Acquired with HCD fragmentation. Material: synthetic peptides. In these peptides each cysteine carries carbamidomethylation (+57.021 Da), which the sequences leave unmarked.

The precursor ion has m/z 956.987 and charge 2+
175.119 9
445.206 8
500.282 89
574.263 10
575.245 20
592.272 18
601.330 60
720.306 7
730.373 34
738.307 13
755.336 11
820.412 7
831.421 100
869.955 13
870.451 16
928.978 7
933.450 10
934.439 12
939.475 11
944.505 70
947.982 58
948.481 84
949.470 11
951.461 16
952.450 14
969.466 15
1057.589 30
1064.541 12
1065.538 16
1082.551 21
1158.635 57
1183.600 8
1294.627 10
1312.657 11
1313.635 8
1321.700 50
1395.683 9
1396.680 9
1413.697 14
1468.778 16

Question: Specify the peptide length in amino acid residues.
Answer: 17 residues.

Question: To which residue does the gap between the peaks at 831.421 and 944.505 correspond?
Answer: Between the peaks lies a gap of 113.084, matching leucine or isoleucine (L/I), for which the residue mass is 113.084.

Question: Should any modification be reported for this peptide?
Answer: The answer is no.

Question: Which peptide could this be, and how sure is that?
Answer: SSVGNFYTLLTETPLDR [0.99]

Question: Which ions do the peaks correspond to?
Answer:
175.119,y1
445.206,b5
500.282,y4
574.263,b6-H2O
575.245,b6-NH3
592.272,b6
601.330,y5
730.373,y6
738.307,b7-NH3
755.336,b7
820.412,y14++
831.421,y7
869.955,y15++
870.451,y15++ iso1
944.505,y8
947.982,precursor-H2O++
948.481,precursor-NH3++
951.461,b9-H2O
952.450,b9-NH3
969.466,b9
1057.589,y9
1064.541,b10-H2O
1082.551,b10
1158.635,y10
1183.600,b11
1294.627,b12-H2O
1321.700,y11
1395.683,b13-H2O
1396.680,b13-H2O iso1
1413.697,b13
1468.778,y12

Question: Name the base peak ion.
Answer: Peak at m/z 831.421, assigned y7: the last 7 residues (TETPLDR), charge 1+.

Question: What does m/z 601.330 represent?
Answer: The signal at m/z 601.330 corresponds to y5, namely the last 5 residues (TPLDR), charge 1+.

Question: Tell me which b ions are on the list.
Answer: b5, b6, b7, b9, b10, b11 and b13.